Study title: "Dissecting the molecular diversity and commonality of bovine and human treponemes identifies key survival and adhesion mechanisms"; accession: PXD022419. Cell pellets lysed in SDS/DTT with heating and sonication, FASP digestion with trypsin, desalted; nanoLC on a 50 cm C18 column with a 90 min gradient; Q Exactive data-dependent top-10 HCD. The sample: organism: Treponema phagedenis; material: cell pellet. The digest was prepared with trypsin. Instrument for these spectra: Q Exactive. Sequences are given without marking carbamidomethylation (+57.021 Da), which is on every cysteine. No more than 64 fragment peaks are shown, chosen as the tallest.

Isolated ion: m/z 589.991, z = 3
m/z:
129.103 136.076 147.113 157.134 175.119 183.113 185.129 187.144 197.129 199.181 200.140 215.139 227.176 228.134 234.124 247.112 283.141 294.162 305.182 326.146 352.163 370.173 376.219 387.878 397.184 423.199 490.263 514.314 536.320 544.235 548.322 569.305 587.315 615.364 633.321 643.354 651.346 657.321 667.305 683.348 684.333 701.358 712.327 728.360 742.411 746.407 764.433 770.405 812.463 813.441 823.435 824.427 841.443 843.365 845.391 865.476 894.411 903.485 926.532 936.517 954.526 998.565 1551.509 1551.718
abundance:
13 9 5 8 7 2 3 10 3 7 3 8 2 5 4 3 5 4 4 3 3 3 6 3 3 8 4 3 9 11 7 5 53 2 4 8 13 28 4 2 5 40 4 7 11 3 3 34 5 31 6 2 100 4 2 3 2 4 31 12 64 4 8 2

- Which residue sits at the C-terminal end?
  K, that is, lysine.

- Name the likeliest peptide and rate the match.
  EREELLALINPNASAK, 99%

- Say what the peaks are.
  147.113 [y1 +K], 305.182 [y3 +SA], 376.219 [y4 +A], 490.263 [y5 +N], 587.315 [y6 +P], 294.162 [y6++], 701.358 [y7 +N], 998.565 [y10 +ALI], 544.235 [b4], 657.321 [b5 +L], 770.405 [b6 +L], 841.443 [b7 +A], 954.526 [b8 +L], 129.103 [y1-H2O], 200.140 [y2-H2O], 569.305 [y6-H2O], 683.348 [y7-H2O], 684.333 [y7-NH3], 397.184 [b3-H2O], 823.435 [b7-H2O], 936.517 [b8-H2O], 742.411 [a6], 926.532 [a8], 157.134 [internal LA-CO], 185.129 [internal LA], 199.181 [internal LL-CO], 227.176 [internal LL], 228.134 [internal IN], 283.141 [internal PNA], 326.146 [internal NPN], 370.173 [internal PNAS]

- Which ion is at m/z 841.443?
  m/z 841.443 is assigned as b7, that is, the first 7 residues (EREELLA), charge 1+.

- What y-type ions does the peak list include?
  y1, y3, y4, y5, y6, y7 and y10.